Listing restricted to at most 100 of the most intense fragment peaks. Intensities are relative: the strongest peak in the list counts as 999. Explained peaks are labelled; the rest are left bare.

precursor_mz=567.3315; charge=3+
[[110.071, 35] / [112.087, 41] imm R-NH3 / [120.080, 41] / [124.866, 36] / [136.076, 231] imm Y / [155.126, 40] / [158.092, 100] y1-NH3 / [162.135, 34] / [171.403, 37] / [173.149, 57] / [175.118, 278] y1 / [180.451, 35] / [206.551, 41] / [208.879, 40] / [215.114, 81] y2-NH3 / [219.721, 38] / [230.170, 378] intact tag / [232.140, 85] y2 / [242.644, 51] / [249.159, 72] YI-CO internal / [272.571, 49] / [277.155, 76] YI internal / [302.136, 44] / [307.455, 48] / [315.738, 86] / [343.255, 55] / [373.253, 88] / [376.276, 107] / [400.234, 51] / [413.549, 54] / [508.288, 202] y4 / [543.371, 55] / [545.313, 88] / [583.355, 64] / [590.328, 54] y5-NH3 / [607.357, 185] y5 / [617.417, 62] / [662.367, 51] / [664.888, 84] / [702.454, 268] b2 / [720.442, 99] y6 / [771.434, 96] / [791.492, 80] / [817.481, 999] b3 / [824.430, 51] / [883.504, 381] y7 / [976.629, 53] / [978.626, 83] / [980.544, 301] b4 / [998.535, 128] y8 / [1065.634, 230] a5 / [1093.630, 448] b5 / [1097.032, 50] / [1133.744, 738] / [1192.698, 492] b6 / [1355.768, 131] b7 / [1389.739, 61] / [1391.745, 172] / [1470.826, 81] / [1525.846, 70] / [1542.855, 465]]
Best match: (tmt)-K(tmt)DDYIVYLGR [confident, 99%]
Modified residues: a TMT 6/10/11-plex tag on the N-terminus and a TMT 6/10/11-plex tag on K1
Intensity explained: 60%
Bond coverage: 8 of 9
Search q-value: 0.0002
Residues the ladder does not order: K1-D2

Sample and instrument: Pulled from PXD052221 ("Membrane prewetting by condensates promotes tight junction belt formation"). The sample under study is from Canis lupus familiaris. Sample conditions: strain: MDCK-II. Digestion was done with trypsin. The instrument in this experiment was Orbitrap Fusion Lumos.